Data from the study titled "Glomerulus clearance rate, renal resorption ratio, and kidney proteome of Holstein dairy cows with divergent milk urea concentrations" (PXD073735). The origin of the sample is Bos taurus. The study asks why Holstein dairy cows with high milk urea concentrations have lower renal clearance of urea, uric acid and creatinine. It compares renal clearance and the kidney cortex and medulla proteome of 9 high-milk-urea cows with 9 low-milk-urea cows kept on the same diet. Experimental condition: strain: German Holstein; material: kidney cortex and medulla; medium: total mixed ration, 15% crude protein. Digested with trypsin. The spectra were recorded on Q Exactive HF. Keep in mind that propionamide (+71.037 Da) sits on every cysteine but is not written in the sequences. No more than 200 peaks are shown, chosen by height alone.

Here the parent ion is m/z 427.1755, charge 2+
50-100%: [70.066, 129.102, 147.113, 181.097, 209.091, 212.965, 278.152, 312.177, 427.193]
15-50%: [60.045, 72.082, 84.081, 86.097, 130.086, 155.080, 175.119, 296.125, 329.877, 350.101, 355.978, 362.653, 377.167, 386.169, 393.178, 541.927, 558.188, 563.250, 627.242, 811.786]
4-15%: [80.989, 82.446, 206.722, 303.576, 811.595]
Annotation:
mz,ion
147.113,y(1)
278.152,y(2)
393.178,y(3)
627.242,y(5)
362.653,y(6) 2+
129.102,y(1)-H2O
130.086,y(1)-NH3
563.250,y(5)-CH4SO
209.091,b(2)-H2O
296.125,b(3)-H2O
558.188,b(5)-H2O
350.101,int SM[Oxidation]D
60.045,immonium S
70.066,immonium P
84.081,immonium K-NH3
Assignment: EPSM[Oxidation]DMK
Confidence: 99%
PTMs: oxidation on M4
Chemical formula: C33H56N8O14S2
Precursor error: +0.8 ppm
Bonds covered: 5 of 6
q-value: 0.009
Protein's organism: Bos taurus
Order not shown by the fragments: S3-M4